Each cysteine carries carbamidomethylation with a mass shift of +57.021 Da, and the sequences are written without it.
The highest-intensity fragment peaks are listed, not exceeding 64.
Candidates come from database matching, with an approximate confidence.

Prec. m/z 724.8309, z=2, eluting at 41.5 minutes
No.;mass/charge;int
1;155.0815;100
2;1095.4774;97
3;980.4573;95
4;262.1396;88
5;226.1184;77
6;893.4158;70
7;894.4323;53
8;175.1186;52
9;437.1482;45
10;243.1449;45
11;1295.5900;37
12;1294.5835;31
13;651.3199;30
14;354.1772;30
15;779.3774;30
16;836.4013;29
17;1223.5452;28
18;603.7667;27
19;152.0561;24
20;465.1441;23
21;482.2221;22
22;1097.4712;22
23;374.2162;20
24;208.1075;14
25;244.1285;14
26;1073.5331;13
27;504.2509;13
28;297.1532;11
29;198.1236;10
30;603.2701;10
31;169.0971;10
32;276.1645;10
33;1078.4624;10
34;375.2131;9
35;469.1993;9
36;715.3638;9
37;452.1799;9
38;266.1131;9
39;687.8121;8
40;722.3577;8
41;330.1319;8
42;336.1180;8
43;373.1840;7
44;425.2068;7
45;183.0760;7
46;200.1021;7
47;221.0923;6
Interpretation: GPAQDSGGGAFNNTR (99%)
Modified residues: none; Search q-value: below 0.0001; Source protein: Non-ribosomal peptide synthase (SPO0849, Q5LV53); Protein positions: 2024-2038; Stretches of unproven order: G1-P2
Fragment assignments: {"175.1186": "y1+ +R", "276.1645": "y2+ +T", "504.2509": "y4+ +NN", "651.3199": "y5+ +F", "722.3577": "y6+ +A", "779.3774": "y7+ +G", "836.4013": "y8+ +G", "893.4158": "y9+ +G", "980.4573": "y10+ +S", "1095.4774": "y11+ +D", "1223.5452": "y12+ +Q", "1294.5835": "y13+ +A", "155.0815": "b2+ +GP", "226.1184": "b3+ +A", "354.1772": "b4+ +Q", "469.1993": "b5+ +D", "373.1840": "y3-NH3+", "482.2221": "y10-NH3++", "1078.4624": "y11-NH3+", "603.2701": "y12-H2O++", "603.7667": "y12-NH3++", "687.8121": "y14-NH3++", "208.1075": "b3-H2O+", "452.1799": "b5-NH3+", "198.1236": "a3+", "169.0971": "int(PA)", "200.1021": "int(AQ)", "297.1532": "int(PAQ)", "1295.5900": "y13+ isotope"}

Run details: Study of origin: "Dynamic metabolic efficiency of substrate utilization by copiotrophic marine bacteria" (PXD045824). Species listed for the study: Alteromonas macleodii and Ruegeria pomeroyi DSS-3. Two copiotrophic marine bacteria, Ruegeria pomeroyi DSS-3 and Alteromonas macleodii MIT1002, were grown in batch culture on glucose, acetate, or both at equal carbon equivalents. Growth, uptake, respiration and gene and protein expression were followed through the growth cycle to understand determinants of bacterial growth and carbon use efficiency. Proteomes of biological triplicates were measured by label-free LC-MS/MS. Sample details: strain: DSS-3; material: cells; medium: acetate. Digest: trypsin. Spectra from Orbitrap Fusion.